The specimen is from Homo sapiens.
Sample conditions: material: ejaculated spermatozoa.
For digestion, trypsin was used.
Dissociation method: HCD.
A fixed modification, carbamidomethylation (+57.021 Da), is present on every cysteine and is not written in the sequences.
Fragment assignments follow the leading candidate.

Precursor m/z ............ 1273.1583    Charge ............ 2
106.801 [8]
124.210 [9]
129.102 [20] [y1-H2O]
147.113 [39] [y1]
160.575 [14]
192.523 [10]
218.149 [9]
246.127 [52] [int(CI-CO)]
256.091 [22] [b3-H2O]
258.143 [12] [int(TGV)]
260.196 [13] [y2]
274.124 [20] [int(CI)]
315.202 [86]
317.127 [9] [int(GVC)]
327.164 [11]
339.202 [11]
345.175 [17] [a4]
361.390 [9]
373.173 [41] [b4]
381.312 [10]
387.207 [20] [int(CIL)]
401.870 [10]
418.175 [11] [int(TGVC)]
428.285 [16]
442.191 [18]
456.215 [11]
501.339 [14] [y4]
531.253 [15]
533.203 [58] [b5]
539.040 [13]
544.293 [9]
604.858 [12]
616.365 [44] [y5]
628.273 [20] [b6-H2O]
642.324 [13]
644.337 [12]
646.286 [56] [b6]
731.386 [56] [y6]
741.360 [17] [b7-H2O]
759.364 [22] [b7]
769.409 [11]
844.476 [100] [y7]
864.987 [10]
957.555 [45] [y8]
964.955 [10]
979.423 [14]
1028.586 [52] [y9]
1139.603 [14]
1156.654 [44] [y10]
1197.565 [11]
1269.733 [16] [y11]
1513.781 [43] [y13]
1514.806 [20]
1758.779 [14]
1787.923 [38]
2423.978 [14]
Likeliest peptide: DTGVCILSSVDEIQAILDDQIIK
Chance of being right: 99%
Mods: only the fixed ones
Elemental formula: C109H185N27O40S
Calculated monoisotopic mass: 2544.2993 Da
Precursor mass error: +1.1 ppm
Bond coverage: 15 of 22
Stretches of unproven order: D1-V4, S8-V10, D11-E12, Q20-I21